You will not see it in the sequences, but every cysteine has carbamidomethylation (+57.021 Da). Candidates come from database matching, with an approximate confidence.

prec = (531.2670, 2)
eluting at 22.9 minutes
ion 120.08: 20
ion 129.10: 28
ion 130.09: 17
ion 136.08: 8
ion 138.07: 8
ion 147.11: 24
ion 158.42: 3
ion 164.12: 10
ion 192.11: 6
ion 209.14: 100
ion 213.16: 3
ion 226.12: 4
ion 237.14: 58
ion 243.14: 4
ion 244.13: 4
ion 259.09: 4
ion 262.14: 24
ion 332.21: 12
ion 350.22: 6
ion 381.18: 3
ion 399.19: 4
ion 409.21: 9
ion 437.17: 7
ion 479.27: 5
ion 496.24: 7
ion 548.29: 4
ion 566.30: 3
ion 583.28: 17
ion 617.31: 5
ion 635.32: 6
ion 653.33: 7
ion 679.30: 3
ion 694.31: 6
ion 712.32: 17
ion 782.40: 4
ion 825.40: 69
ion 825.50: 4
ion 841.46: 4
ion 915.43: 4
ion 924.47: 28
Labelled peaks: 209.14 [a2+]; 825.40 [y7+]; 237.14 [b2+]; 924.47 [y8+]; 129.10 [y1-H2O+]; 262.14 [y2+]; 147.11 [y1+]; 120.08 [Imm-F]; 583.28 [y5+]; 130.09 [y1-NH3+]; 712.32 [y6+]; 332.21 [b3-H2O+]; 409.21 [y3+]; 496.24 [y4+]; 653.33 [b6+]; 437.17 [int. SSFD]; 350.22 [b3+]; 694.31 [y6-H2O+]; 635.32 [b6-H2O+]; 479.27 [b4+]; 915.43 [b8+]; 243.14 [int. IE]; 782.40 [b7-H2O+]; 244.13 [y2-H2O+]; 548.29 [b5-H2O+]; 566.30 [b5+]; 213.16 [int. VI]
Call: HVIESSFDK [0.99]
Modified residues: none
Matched intensity: 88%
Bonds covered: 8 of 8
Residues the ladder does not order: none

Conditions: Enzyme: trypsin. Tandem mass spectra were obtained on Orbitrap Exploris 480 by means of HCD fragmentation.